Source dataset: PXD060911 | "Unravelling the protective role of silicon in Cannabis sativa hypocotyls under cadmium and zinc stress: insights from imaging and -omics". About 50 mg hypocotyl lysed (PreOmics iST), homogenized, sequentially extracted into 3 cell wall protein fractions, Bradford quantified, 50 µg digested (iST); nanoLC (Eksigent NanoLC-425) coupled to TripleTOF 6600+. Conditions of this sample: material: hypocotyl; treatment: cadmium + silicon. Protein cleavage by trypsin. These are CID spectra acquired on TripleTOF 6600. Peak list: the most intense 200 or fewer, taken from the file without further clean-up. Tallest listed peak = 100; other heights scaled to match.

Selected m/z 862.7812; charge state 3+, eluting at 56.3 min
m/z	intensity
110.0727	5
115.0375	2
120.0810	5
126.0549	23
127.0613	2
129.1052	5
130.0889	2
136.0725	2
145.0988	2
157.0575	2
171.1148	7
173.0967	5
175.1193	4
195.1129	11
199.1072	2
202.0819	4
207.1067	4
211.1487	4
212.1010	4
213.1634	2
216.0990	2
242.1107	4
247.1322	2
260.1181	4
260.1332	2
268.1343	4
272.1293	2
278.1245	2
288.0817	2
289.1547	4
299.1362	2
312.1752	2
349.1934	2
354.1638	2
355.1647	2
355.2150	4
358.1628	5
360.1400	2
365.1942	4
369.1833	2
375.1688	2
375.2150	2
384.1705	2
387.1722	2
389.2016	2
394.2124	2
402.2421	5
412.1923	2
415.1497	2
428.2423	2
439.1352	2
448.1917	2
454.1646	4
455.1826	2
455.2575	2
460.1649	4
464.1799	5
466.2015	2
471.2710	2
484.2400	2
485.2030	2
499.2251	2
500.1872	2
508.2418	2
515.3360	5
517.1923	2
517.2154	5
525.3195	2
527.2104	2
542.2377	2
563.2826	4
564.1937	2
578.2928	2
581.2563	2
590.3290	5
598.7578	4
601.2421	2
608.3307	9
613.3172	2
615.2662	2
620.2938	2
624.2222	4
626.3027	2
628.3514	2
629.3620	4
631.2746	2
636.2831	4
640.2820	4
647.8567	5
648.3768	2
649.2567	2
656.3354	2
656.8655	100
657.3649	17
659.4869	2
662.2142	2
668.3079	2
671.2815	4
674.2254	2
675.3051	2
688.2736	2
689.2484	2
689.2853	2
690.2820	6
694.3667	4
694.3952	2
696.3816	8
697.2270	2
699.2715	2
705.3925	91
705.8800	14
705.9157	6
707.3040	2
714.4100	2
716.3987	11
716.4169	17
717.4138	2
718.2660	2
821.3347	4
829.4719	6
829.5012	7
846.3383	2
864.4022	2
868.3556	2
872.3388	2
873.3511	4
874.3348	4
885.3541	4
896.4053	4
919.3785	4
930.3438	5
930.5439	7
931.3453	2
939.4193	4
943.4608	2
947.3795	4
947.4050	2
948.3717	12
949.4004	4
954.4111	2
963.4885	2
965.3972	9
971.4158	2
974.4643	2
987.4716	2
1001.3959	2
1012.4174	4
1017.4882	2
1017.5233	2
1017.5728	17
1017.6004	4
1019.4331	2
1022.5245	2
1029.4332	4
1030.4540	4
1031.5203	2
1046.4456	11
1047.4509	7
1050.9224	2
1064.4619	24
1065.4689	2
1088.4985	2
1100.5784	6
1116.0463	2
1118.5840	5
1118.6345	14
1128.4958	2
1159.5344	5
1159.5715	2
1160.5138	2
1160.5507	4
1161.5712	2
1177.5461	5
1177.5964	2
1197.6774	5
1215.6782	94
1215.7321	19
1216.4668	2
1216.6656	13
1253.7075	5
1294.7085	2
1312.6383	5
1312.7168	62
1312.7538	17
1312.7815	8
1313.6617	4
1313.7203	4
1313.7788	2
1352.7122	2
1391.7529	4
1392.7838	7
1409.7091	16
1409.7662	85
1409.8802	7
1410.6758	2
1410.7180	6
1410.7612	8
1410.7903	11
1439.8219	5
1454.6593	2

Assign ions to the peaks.
175.12 (y1 +R), 402.24 (y3 +IN), 515.34 (y4 +L), 629.36 (y5 +N), 716.40 (y6 +S), 829.50 (y7 +L), 930.54 (y8 +T), 1017.57 (y9 +S), 1118.63 (y10 +T), 1215.68 (y11 +P), 608.33 (y11++), 1312.72 (y12 +P), 656.87 (y12++), 1409.77 (y13 +P), 705.39 (y13++), 707.30 (b7), 821.33 (b8 +N), 965.40 (b10 +SG), 1064.46 (b11 +V), 1177.55 (b12 +I), 1197.68 (y11-H2O), 1294.71 (y12-H2O), 647.86 (y12-H2O++), 1391.75 (y13-H2O), 696.38 (y13-H2O++), 242.11 (b3-H2O), 689.29 (b7-H2O), 690.28 (b7-NH3), 947.38 (b10-H2O), 948.37 (b10-NH3), 1046.45 (b11-H2O), 1159.53 (b12-H2O), 1160.51 (b12-NH3), 145.10 (a2), 171.11 (internal PT-CO), 195.11 (internal PP), 199.11 (internal PT), 202.08 (internal NS), 389.20 (internal STLS), 464.18 (internal SFND), 484.24 (internal PPTST), 120.08 (Imm-F), 657.36 (y12++ iso1), 1047.45 (b11-H2O iso1), 1065.47 (b11 iso1)

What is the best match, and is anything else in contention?
1) TASFNDANSGVIPPPTSTLSNLINR 0.99